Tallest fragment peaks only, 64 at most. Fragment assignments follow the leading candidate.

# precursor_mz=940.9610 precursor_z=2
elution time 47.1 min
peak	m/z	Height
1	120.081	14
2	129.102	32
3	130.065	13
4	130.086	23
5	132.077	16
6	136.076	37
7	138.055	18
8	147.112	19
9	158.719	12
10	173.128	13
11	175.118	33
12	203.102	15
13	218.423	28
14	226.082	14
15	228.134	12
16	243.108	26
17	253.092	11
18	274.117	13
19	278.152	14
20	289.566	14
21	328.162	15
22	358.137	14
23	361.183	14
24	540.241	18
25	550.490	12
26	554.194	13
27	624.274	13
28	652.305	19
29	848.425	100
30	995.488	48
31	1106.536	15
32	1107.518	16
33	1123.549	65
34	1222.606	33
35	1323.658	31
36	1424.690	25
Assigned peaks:
* 175.118 = y(1) +R
* 361.183 = y(3) +GE
* 652.305 = y(5) +YQ
* 848.425 = y(7) +PV
* 995.488 = y(8) +F
* 1123.549 = y(9) +Q
* 1222.606 = y(10) +V
* 1323.658 = y(11) +T
* 1424.690 = y(12) +T
* 1106.536 = y(9)-17
* 540.241 = b(5)-18
* 203.102 = TT internal
* 228.134 = VQ internal
* 243.108 = NQ internal
* 358.137 = DNQ internal
* 120.081 = Imm-F
* 136.076 = Imm-Y
First choice: VDNQTTVQFPVYQGER
Confidence: near certain, 99%
Could also be: nothing close
Mods: none
Error: +0.5 ppm
Matched intensity: 63%
Bond coverage: 9 of 15
Measured neutral mass: 1879.907 Da
Termini: one end was not made by the enzyme
Order taken from the database: V1-Q4, P10-V11, Y12-Q13, G14-E15

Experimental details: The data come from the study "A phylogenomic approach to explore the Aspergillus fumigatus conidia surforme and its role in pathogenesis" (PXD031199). Experimental condition: material: conidial surface peptides (trypsin shaving); medium: potato dextrose agar. Peptides were produced with trypsin as the protease. Spectra were acquired on Q Exactive HF.